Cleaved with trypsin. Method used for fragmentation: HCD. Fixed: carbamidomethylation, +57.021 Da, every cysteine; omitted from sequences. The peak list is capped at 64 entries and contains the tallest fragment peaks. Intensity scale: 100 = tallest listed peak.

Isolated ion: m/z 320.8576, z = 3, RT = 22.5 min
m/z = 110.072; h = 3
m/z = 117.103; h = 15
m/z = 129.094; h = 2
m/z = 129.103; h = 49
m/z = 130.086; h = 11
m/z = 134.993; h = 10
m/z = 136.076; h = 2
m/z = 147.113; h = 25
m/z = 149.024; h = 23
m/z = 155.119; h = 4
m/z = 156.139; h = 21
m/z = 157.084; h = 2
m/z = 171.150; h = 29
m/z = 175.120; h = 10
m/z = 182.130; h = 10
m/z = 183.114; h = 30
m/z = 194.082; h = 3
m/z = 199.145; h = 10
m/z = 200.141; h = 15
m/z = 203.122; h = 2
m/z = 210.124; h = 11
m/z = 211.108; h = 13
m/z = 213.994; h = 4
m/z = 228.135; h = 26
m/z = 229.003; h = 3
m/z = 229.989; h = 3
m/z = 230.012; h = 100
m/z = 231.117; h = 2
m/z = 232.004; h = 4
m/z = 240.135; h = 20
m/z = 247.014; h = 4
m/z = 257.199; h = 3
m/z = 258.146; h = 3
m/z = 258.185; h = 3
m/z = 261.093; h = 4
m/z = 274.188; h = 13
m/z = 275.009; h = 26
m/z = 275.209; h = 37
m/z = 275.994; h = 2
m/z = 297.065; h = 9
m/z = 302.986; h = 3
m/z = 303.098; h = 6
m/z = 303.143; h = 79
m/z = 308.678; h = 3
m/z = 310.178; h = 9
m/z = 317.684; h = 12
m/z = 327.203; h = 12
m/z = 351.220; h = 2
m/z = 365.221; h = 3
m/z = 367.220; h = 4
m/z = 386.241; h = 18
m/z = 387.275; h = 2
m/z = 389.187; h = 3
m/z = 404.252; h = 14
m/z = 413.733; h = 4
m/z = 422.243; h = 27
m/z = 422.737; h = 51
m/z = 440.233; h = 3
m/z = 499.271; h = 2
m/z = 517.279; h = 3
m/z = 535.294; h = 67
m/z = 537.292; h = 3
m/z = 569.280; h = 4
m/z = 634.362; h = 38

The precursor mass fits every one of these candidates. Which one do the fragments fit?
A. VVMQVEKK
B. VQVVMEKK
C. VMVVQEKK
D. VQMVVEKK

Candidate B: VQVVMEKK. Counting the matched b and y ions gives 4 for A, 9 for B, 4 for C and 5 for D.

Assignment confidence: high
Fragment annotation:
129.103 y(1)-H2O
130.086 y(1)-NH3
147.113 y(1)
171.150 int VV-CO
199.145 int VV
200.141 a(2)
203.122 int VM-CO
210.124 b(2)-H2O
211.108 b(2)-NH3
228.135 b(2)
231.117 int VM
240.135 int EK-H2O
257.199 y(2)-H2O
258.146 int EK
258.185 y(2)-NH3
261.093 int ME
275.209 y(2)
308.678 y(5)-H2O(2+)
310.178 b(3)-NH3
317.684 y(5)(2+)
327.203 b(3)
367.220 y(6)(2+)
386.241 y(3)-H2O
389.187 int MEK
404.252 y(3)
422.243 y(7)-H2O(2+)
422.737 y(7)-NH3(2+)
517.279 y(4)-H2O
535.294 y(4)
634.362 y(5)